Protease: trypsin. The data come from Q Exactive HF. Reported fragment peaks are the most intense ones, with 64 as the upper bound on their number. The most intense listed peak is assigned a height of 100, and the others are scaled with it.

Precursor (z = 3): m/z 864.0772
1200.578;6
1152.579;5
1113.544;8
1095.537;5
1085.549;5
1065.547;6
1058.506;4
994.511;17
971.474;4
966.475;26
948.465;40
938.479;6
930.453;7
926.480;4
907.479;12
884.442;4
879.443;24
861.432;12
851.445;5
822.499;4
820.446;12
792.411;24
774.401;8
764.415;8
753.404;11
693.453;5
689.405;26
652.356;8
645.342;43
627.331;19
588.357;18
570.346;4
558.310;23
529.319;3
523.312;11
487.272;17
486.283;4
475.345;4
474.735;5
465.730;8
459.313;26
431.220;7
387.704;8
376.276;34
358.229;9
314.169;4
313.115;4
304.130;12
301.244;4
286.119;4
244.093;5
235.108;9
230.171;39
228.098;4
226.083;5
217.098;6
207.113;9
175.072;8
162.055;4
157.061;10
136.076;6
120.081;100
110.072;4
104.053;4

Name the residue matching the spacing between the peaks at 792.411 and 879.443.
The residue matching the gap of 87.032 is serine (S), residue mass 87.032.

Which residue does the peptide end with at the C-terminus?
K, lysine.

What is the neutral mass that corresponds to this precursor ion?
Computed: 2589.210 Da. Method: (m/z − 1.00728) × 3.

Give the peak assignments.
376.276: y1 +K(tmt) | 523.312: y2 +M(ox) | 652.356: y3 +E | 753.404: y4 +T | 884.442: y5 +M | 971.474: y6 +S | 1058.506: y7 +S | 358.229: b1 +(tmt)-Q | 487.272: b2 +E | 558.310: b3 +A | 645.342: b4 +S | 792.411: b5 +F | 879.443: b6 +S | 966.475: b7 +S | 1113.544: b8 +F | 1200.578: b9 +S | 459.313: y2-64 | 588.357: y3-64 | 689.405: y4-64 | 820.446: y5-64 | 907.479: y6-64 | 994.511: y7-64 | 1065.547: y8-64 | 1152.579: y9-64 | 627.331: b4-18 | 774.401: b5-18 | 861.432: b6-18 | 948.465: b7-18 | 1095.537: b8-18 | 764.415: a5 | 851.445: a6 | 938.479: a7 | 1085.549: a8 | 157.061: internal SS-18 | 175.072: internal SS | 207.113: internal SF-28 | 217.098: internal SF-18 | 235.108: internal SF | 104.053: imm. M | 120.081: imm. F | 230.171: intact tag

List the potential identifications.
#1 (tmt)-QEASFSSFSSSSASSMTEM(ox)K(tmt): 99%

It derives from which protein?
Titin (Ttn, A2ASS6), residues 35049 to 35068.